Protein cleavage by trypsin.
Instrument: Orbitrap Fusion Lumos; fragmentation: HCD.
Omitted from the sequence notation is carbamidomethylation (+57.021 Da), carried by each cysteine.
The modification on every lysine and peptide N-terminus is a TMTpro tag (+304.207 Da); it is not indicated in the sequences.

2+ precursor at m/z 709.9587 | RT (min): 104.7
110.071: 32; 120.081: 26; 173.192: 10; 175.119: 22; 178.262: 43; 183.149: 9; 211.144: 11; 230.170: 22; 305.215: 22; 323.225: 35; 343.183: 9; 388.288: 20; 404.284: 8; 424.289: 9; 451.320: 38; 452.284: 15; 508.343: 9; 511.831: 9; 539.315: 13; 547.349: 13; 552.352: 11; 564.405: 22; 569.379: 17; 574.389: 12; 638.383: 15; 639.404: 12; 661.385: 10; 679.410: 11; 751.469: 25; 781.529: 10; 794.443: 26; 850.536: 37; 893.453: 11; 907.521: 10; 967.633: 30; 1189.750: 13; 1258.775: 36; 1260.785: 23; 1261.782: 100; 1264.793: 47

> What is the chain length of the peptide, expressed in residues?
Length: 10 residues.

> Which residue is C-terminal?
R, that is, arginine.

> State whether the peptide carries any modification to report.
No, none to report.

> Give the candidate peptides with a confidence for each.
FSVLVPLLAR
Estimated probability: 99%

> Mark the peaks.
120.081 immonium F, 175.119 y1, 305.215 cleaved tag, 424.289 a1, 452.284 b1, 539.315 b2, 552.352 y5-NH3, 569.379 y5, 638.383 b3, 751.469 b4, 781.529 y7, 850.536 b5, 967.633 y9

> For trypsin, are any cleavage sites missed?
Missed sites: 0.

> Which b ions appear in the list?
b1, b2, b3, b4 and b5.

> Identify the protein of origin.
Peroxisomal coenzyme A diphosphatase NUDT7 (Nudt7, Q99P30), residues 40 to 49.